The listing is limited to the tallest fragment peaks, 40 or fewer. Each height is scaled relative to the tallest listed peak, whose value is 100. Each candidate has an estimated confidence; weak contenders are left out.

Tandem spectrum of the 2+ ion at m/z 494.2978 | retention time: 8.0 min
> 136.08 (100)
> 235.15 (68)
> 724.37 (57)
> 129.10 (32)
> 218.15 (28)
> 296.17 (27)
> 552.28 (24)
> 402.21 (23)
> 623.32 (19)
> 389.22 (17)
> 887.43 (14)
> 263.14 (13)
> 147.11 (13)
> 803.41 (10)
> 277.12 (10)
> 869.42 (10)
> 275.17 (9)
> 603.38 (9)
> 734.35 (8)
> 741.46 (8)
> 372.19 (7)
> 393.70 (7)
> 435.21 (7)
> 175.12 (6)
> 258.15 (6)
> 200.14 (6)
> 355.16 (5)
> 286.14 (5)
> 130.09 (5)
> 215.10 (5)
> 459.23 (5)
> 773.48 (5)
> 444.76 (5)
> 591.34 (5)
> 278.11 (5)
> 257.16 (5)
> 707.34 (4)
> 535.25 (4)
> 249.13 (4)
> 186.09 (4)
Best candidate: VDAVAKVTGK - 90%
Modifications: none
Elemental formula: C43H78N12O14
Monoisotopic mass: 986.5760 Da
Share of listed intensity explained: 14%
Precursor neutral mass: 986.581 Da
Order taken from the database: A5-G9
Fragment matches: 129.10 [y1-H2O] | 147.11 [y1] | 603.38 [y6] | 258.15 [a3] | 286.14 [b3] | 130.09 [y1-NH3] | 215.10 [b2] | 773.48 [y8] | 444.76 [y9^2+]
Probably co-isolated: VYTAYNQK (2+, m/z 493.75): 263.14 [b2] | 275.17 [y2] | 389.22 [y3] | 552.28 [y4] | 623.32 [y5] | 724.37 [y6] | 887.43 [y7]

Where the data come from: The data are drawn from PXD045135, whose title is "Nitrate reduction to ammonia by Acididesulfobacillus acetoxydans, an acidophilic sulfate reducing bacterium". Sample from Acididesulfobacillus acetoxydans. Conditions of this sample: strain: DSM 29876; material: cells; medium: anoxic basal medium with glycerol and yeast extract; time: mid-exponential phase; treatment: sulfate as electron acceptor (20 mM sulfate). Digest: trypsin. Instrument = Orbitrap Exploris 480; fragmentation = HCD.